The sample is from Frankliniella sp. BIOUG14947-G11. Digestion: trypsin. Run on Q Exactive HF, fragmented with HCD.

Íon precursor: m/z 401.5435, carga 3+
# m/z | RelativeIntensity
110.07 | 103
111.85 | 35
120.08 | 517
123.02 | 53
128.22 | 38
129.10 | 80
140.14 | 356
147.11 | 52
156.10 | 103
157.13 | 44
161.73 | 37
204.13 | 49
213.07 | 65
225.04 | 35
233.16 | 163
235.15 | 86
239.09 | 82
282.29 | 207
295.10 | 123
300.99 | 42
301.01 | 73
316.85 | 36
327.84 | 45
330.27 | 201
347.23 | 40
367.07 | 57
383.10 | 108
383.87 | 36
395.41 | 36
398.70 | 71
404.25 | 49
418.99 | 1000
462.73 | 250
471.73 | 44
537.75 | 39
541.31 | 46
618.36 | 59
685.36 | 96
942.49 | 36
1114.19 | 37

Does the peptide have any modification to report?
Yes: lactylation on K8.

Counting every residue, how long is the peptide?
It has 10 residues.

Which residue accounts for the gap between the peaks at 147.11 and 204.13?
Gap of 57.02 observed, consistent with residue mass 57.02 for glycine (G).

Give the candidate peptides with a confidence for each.
FIEQGSHK(lac)GK
Assignment confidence: 0.90

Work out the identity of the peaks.
147.11 [y1 +K], 204.13 [y2 +G], 404.25 [y3 +K(lac)], 541.31 [y4 +H], 685.36 [y6 +GS], 471.73 [y8(2+) +EQ], 129.10 [y1-18], 398.70 [y7-17(2+)], 462.73 [y8-18(2+)], 233.16 [a2], 110.07 [immonium H], 120.08 [immonium F]

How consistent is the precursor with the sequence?
The error is -0.4 ppm relative to the theoretical m/z of 401.5437.

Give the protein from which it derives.
ATP-dependent 6-phosphofructokinase (LOC113217647, A0A6J1TJE4, Frankliniella occidentalis), residues 9 to 18 (shared; other genes: 1).

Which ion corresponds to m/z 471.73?
m/z 471.73 is due to y8(2+), that is, the last 8 residues (EQGSHKGK), charge 2+.

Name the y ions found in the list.
y1, y2, y3, y4, y6 and y8.